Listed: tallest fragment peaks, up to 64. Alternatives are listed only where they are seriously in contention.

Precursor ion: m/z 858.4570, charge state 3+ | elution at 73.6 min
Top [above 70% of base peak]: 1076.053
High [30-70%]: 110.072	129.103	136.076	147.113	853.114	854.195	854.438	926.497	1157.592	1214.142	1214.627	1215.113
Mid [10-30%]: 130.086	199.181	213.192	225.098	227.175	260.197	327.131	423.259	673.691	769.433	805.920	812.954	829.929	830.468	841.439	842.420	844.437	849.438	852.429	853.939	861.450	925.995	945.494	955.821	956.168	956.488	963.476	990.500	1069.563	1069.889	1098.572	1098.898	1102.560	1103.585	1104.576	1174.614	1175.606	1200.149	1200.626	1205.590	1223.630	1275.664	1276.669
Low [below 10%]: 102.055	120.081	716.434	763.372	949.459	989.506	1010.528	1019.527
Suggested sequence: IIVNDRQLACARIASPEGQDYLK
Probability: 90%
Mods: none | Molecular formula: C111H185N33O35S | Calculated mass: 2572.3432 Da | Error: +2.3 ppm | Bonds covered: 7 of 22 | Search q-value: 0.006 | Source protein: RNA-splicing ligase RtcB homolog (Rtcb, Q99LF4) | Residues: 286-308 | Taxon: Mus musculus | Neutral mass: 2572.349 Da | Order not fixed by the main ion series: V3-A14, P16-E17, G18-D20
Peaks accounted for: [(102.055, "immonium E"), (129.103, "y1-H2O"), (130.086, "y1-NH3"), (136.076, "immonium Y"), (147.113, "y1"), (199.181, "a2"), (227.175, "b2"), (260.197, "y2"), (423.259, "y3"), (769.433, "b14++"), (812.954, "b15++"), (925.995, "b17++"), (926.497, "b17++ isotope"), (945.494, "b18-H2O++"), (949.459, "y8"), (1076.053, "b20++"), (1157.592, "b21++"), (1214.142, "b22++")]

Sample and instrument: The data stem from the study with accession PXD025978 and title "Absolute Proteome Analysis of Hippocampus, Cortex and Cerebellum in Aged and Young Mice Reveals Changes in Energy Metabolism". The sample comes from Mus musculus. Protein cleavage by trypsin. Precursors were fragmented using HCD; instrument: Q Exactive HF.